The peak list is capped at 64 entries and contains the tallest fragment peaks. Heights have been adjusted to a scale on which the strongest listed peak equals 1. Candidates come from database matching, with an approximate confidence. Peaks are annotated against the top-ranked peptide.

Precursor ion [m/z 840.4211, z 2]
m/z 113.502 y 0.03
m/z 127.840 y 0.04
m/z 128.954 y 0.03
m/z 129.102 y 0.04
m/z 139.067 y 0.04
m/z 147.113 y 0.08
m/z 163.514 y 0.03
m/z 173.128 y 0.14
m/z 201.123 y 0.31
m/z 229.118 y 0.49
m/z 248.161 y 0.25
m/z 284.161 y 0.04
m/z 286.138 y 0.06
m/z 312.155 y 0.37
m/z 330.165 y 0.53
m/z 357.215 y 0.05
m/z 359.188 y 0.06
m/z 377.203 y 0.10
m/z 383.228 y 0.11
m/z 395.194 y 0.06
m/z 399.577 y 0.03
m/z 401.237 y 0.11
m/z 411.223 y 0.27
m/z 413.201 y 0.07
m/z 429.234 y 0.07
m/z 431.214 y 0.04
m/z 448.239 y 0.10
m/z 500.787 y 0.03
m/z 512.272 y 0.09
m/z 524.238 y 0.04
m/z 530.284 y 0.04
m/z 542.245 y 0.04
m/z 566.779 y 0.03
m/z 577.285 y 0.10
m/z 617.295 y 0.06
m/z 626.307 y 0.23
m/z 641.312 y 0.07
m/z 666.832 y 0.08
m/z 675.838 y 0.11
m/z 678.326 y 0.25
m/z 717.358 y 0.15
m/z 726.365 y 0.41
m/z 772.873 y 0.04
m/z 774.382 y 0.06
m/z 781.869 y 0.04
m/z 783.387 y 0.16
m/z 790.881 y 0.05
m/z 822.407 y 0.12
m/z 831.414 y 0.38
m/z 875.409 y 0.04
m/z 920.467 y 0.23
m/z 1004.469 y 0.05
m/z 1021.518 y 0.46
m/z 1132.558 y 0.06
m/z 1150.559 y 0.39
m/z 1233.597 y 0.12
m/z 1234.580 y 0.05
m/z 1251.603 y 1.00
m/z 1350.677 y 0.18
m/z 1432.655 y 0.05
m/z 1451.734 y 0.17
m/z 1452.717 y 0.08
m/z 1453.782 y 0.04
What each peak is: y10 1251.603, b3 330.165, b2 229.118, y8 1021.518, y12++ 726.365, y9 1150.559, p-H2O++ 831.414, b3-H2O 312.155, a2 201.123, b4-H2O 411.223, y2 248.161, y6 678.326, y10++ 626.307, y7 920.467, y11 1350.677, y12 1451.734, y12-H2O++ 717.358, y10-H2O 1233.597, a4 401.237, y11++ 675.838, y5 577.285, y4 448.239, y3 377.203, b5-H2O 512.272, y1 147.113, y11-H2O++ 666.832, b6-H2O 641.312, b4 429.234, y10-H2O++ 617.295, y9-H2O 1132.558, y3-H2O 359.188, y13++ 790.881, y10-NH3 1234.580, y1-H2O 129.102, b5 530.284, y4-NH3 431.214, y9-H2O++ 566.779
ID: VETVTETK[GG]TEAETK - 99%
Modifications: a diglycine remnant of ubiquitin on K8; Share of listed intensity explained: 83%; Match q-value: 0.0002; Order taken from the database: none

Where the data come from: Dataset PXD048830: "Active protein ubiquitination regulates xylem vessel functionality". Species: Arabidopsis thaliana. The sample: material: seedling; treatment: dexamethasone (DEX); dose: 10 uM; time: 6 h; medium: Murashige and Skoog medium; extract: ubiquitin remnant (K-ε-GG) peptide immunoprecipitation. Digestion enzyme: trypsin. How were the spectra acquired? On Q Exactive Plus, using HCD.